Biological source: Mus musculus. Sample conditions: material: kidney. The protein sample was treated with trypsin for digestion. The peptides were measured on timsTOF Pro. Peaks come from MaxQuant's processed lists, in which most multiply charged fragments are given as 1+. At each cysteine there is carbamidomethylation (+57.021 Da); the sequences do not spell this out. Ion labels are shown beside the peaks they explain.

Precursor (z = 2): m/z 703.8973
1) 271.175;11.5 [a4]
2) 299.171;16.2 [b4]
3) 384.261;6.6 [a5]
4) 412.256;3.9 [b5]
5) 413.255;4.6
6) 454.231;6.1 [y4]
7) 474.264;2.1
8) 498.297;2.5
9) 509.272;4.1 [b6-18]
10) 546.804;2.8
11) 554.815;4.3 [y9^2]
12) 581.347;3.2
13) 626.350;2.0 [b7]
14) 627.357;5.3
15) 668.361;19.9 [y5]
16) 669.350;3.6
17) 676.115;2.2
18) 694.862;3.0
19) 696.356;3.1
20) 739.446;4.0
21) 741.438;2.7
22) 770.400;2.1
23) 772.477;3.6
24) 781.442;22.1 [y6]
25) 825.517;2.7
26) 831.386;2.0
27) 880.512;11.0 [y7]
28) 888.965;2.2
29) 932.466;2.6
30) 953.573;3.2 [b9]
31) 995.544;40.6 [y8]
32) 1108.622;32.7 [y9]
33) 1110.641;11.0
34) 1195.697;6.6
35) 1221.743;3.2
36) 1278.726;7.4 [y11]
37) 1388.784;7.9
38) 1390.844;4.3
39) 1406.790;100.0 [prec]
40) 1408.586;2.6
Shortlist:
  GAGIIDVIK(+86.04)SGYK, probability 90%
PTMs: hydroxyisobutyrylation on K9
Elemental formula: C64H107N15O20
Theoretical neutral mass: 1405.7817 Da
Mass error: -1.2 ppm
Share of listed intensity explained: 76%
Cleavages seen: 7 of 12
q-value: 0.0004
From protein: Chitinase-like protein 3 (Chil3, O35744)
Residues: 184-196
Organism: Mus musculus